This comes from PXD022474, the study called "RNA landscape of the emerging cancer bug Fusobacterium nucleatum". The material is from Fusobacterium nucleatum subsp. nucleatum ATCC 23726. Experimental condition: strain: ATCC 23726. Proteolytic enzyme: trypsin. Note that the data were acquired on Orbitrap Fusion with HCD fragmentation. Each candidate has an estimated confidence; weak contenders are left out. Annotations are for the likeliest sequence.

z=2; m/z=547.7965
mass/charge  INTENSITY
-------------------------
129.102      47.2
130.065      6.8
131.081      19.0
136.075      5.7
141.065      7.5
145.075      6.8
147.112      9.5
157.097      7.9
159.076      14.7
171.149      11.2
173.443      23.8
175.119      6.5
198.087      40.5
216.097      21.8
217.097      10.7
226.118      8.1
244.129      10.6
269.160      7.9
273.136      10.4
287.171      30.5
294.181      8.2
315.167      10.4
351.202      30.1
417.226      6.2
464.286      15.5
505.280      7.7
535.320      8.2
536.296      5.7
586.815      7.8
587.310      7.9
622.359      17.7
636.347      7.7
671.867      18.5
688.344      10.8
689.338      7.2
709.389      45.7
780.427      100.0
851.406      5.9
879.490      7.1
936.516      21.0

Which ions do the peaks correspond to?
147.112	y1 +K
294.181	y2 +F
351.202	y3 +G
464.286	y4 +L
535.320	y5 +A
622.359	y6 +S
709.389	y7 +S
780.427	y8 +A
879.490	y9 +V
936.516	y10 +G
159.076	b2 +AS
216.097	b3 +G
315.167	b4 +V
129.102	y1-H2O
141.065	b2-H2O
198.087	b3-H2O
131.081	a2
287.171	a4
157.097	internal GV
226.118	internal SGV-H2O
244.129	internal SGV

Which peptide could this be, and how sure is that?
- ASGVASSALGFK [secure, 99%]

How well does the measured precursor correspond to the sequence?
That is an error of +1.5 ppm, since the calculated m/z is 547.7957.

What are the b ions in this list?
b2, b3 and b4.

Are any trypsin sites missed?
None were missed.